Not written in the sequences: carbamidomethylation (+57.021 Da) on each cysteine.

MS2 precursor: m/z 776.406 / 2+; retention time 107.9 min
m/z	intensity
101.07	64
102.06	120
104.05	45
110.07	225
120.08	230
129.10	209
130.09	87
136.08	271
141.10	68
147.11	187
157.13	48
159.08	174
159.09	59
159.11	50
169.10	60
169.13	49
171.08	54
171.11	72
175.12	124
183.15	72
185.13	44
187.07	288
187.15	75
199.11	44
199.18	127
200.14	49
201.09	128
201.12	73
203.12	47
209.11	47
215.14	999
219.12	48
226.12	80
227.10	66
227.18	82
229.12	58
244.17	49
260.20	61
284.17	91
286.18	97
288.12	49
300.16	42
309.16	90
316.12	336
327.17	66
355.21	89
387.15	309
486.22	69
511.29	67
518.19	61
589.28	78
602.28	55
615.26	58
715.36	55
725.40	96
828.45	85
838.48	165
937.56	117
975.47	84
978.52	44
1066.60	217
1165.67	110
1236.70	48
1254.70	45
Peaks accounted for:
101.07 → Imm-Q
102.06 → Imm-E
110.07 → Imm-H
129.10 → y1-H2O+
130.09 → y1-NH3+
147.11 → y1+
159.08 → a2+
187.07 → b2+
284.17 → y2+
288.12 → a3+
300.16 → int(EAV)
316.12 → b3+
355.21 → y3+
387.15 → b4+
486.22 → b5+
615.26 → b6+
725.40 → y6+
838.48 → y7+
937.56 → y8+
1066.60 → y9+
1165.67 → y10+
1236.70 → y11+
Possible identities: {"DAEAVEVLQEIAHK": 0.99}
Formula: C67H110N18O24
Calculated mass: 1550.7940 Da
Matched intensity: 43%
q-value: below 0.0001
Source protein: Major facilitator superfamily (MFS) profile domain-containing protein (CAALFM_C701510WA, Q5AGW0)
Residues: 292-305

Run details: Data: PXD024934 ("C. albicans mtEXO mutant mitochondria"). Source organism: Candida albicans. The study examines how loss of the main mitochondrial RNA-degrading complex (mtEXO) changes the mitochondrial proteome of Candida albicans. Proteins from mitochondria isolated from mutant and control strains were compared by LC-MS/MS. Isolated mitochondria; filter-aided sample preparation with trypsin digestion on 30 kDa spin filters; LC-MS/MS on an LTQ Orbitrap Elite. Sample conditions: material: isolated mitochondria; extract: FASP trypsin digest. Enzymatic digestion was performed using trypsin. For these measurements the instrument was LTQ Orbitrap Elite and fragmentation was done by HCD.